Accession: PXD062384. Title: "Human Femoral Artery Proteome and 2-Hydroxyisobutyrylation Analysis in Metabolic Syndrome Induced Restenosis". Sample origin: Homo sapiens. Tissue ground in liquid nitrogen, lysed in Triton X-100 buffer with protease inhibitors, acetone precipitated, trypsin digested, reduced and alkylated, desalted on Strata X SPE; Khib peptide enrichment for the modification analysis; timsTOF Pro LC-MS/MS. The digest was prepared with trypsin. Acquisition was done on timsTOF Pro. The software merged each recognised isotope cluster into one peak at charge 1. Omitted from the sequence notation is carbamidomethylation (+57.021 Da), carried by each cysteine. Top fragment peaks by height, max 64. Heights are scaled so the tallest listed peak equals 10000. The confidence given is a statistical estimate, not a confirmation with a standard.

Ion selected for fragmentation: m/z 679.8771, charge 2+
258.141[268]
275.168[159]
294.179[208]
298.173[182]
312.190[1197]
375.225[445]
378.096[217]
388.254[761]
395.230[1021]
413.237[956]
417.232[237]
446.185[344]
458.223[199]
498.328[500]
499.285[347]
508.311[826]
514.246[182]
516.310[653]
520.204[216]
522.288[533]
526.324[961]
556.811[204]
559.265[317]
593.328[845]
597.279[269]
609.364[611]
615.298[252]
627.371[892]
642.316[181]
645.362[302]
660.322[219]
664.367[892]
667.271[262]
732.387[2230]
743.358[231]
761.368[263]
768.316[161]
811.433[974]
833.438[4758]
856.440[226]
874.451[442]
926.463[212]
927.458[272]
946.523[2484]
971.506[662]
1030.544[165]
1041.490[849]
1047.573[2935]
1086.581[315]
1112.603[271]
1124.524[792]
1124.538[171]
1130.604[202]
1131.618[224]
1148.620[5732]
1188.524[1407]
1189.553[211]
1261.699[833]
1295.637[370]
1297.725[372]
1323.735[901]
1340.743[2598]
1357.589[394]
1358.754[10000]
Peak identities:
| m/z | ion |
|---|---|
| 275.168 | y2 |
| 388.254 | y3 |
| 516.310 | y4 |
| 645.362 | y5 |
| 732.387 | y6 |
| 833.438 | y7 |
| 946.523 | y8 |
| 1047.573 | y9 |
| 1148.620 | y10 |
| 1261.699 | y11 |
| 312.190 | b3 |
| 413.237 | b4 |
| 526.324 | b5 |
| 627.371 | b6 |
| 971.506 | b9 |
| 258.141 | y2-NH3 |
| 499.285 | y4-NH3 |
| 1030.544 | y9-NH3 |
| 1130.604 | y10-H2O |
| 294.179 | b3-H2O |
| 395.230 | b4-H2O |
| 508.311 | b5-H2O |
| 609.364 | b6-H2O |
| 498.328 | a5 |
| 1358.754 | precursor |
| 417.232 | int TTLT |
| 446.185 | int TSEQ |
| 458.223 | int SEQI |
Likeliest peptide: PITTLTSEQIQK
Assignment confidence: high, 99%
Chemical formula: C59H103N15O21
Monoisotopic mass: 1357.7453 Da
Error: -4.2 ppm
Share of listed intensity explained: 71%
Backbone bonds with an ion: 10 of 11
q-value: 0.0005
Protein match: Collagen alpha-3(VI) chain (COL6A3, P12111)
Protein's organism: Homo sapiens
Order not fixed by the main ion series: Q11-K12